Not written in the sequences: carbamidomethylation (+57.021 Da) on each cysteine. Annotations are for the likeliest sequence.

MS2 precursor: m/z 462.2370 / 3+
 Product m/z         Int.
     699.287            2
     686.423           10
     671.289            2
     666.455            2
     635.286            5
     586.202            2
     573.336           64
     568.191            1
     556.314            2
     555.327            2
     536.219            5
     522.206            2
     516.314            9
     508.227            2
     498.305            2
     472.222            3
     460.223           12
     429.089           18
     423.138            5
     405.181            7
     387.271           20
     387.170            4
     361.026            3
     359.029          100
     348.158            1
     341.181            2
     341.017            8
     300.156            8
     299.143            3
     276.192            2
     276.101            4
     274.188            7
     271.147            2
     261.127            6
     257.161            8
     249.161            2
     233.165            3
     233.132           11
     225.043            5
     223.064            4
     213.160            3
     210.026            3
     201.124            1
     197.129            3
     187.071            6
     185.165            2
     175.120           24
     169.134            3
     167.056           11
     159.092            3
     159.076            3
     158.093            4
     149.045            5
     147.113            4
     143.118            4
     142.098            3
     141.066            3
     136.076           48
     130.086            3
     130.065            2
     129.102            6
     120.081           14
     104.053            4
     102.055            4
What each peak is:
102.06: imm E
104.05: imm M
136.08: imm Y
158.09: y(1)-NH3+
159.08: int. GE-CO
175.12: y(1)+
185.17: int. IV-CO
187.07: int. GE
197.13: b(2)-CH4SO+
201.12: int. IS
213.16: int. IV
233.13: a(2)+
257.16: y(2)-NH3+
261.13: b(2)+
274.19: y(2)+
276.10: int. SGM
300.16: int. LGE
341.18: b(4)-CH4SO+
348.16: b(3)+
387.17: b(4)-H2O+
387.27: y(3)+
405.18: b(4)+
472.22: b(5)-CH4SO+
498.31: y(4)-H2O+
508.23: a(5)+
516.31: y(4)+
536.22: b(5)+
555.33: y(5)-H2O+
556.31: y(5)-NH3+
573.34: y(5)+
635.29: b(6)-CH4SO+
671.29: a(6)+
686.42: y(6)+
699.29: b(6)+
Plausible peptides: {"M[+15.9949]ISGMYLGEIVR": "99%"}
Mods: oxidation on M1
Monoisotopic mass: 1383.6890 Da
Bonds covered: 10 of 11
Residues the ladder does not order: M1-I2

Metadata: This sample is of Homo sapiens origin. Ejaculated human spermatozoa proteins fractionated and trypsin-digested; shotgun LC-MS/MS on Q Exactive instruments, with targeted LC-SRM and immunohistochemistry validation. Digestion: trypsin. The fragments were produced by HCD.